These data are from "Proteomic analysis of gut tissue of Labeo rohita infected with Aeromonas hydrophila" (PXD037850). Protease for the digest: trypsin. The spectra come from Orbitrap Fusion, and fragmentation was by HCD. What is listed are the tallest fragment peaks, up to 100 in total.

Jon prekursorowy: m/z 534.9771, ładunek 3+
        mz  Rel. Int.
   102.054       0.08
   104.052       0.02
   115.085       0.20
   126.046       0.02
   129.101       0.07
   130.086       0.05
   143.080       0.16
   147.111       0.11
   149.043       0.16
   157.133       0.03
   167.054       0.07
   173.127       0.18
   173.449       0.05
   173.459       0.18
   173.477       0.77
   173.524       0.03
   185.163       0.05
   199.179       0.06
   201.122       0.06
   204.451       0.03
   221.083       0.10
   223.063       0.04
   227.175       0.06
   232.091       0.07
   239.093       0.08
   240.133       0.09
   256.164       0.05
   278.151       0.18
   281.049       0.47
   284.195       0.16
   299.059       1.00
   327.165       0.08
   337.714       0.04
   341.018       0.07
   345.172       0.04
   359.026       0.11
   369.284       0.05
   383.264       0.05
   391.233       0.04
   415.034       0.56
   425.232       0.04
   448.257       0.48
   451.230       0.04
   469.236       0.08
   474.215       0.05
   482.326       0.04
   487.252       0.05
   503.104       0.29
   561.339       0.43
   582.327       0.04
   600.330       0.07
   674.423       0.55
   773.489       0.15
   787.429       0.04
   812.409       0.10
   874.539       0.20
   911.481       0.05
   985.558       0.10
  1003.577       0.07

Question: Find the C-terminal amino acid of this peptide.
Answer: K, that is, lysine.

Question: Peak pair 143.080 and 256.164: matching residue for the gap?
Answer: Peak-to-peak difference 113.084; matches leucine or isoleucine (L/I), residue mass 113.084.

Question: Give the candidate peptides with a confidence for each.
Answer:
  AALSGSLETVILGLMK, 99%

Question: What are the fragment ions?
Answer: 674.423 y6+, 448.257 y4+, 561.339 y5+, 874.539 y8+, 115.085 a2+, 278.151 y2+, 284.195 int ILG, 143.080 b2+, 773.489 y7+, 147.111 y1+, 985.558 y9-H2O+, 812.409 b9-H2O+, 469.236 b6-H2O+, 102.054 immonium E, 232.091 int SGS, 1003.577 y9+, 600.330 b7+, 129.101 y1-H2O+, 911.481 b10-H2O+, 130.086 y1-NH3+, 256.164 b3+, 383.264 int VILG, 487.252 b6+, 391.233 y3+, 345.172 int LSGS, 337.714 y6++, 104.052 immonium M

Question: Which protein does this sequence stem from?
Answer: Annexin (H4Q32_018301, A0ABQ8LD50), residues 87 to 102.

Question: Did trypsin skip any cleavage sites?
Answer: Zero missed sites.

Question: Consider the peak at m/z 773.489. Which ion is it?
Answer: The identity of the m/z 773.489 peak is y7+: the last 7 residues (VILGLMK), charge 1+.

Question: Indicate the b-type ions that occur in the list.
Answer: b2, b3, b6 and b7.